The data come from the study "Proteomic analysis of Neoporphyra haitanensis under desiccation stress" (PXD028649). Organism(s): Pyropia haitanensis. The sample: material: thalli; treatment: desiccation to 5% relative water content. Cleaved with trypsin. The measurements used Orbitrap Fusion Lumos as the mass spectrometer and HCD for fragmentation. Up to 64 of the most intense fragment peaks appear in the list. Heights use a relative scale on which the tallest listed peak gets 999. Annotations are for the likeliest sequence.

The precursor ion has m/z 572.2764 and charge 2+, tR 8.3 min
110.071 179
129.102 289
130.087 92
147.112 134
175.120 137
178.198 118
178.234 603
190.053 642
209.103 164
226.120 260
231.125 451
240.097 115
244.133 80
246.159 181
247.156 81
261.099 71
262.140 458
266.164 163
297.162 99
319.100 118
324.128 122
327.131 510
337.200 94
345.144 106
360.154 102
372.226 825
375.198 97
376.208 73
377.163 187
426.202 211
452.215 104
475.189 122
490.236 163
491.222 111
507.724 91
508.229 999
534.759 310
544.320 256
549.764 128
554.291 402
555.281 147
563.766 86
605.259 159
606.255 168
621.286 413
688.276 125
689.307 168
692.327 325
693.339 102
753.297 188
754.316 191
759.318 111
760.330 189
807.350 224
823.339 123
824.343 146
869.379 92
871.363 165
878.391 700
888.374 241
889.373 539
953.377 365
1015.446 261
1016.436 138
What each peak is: 508.23 y9 2+, 878.39 y8, 262.14 y2, 621.29 y5, 692.33 y6, 129.10 y1-H2O, 1015.45 y9, 807.35 y7, 377.16 y3, 110.07 imm(H), 266.16 b2, 147.11 y1, 324.13 int. HAD, 360.15 int. PFD, 337.20 b3, 130.09 y1-NH3, 563.77 precursor-NH3 2+, 244.13 y2-H2O
Proposed peptides:
1. KHADAPFDDK: high, 99%
PTMs: none | Calculated mass: 1142.5356 Da | Bonds covered: 8 of 9 | Neutral mass: 1142.538 Da